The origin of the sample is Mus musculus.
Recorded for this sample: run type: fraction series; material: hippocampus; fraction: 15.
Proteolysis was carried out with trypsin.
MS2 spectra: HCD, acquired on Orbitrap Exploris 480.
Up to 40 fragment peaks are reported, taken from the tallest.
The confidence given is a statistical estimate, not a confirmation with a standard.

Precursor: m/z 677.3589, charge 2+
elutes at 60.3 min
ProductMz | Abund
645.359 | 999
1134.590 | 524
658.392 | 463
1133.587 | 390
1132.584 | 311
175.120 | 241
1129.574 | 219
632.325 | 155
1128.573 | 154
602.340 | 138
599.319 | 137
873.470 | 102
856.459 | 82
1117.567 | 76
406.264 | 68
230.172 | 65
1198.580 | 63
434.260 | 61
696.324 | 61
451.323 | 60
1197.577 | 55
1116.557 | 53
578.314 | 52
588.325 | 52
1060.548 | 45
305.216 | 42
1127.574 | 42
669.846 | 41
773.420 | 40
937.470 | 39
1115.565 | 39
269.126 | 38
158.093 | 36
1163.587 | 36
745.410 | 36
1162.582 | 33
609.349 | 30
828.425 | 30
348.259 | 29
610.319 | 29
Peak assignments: 645.359 = precursor-CH4SO^2, 658.392 = y5, 175.120 = y1, 632.325 = b3-CH4SO, 873.470 = b5-CH4SO, 856.459 = y7-CH4SO, 406.264 = a1, 434.260 = b1, 696.324 = b3, 305.216 = intact tag, 773.420 = y6, 937.470 = b5, 158.093 = y1-NH3, 745.410 = b4-CH4SO
First choice: (+304.21)-EM(+15.99)DLQIER
Chance of being right: 99%
Precursor mass error: +7.5 ppm | Explained intensity: 47% | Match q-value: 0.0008 | Protein: Protein phosphatase 1H (Ppm1h, Q3UYC0) | Protein positions: 250-257 | Measured neutral mass: 1352.703 Da | Order taken from the database: L4-Q5, I6-E7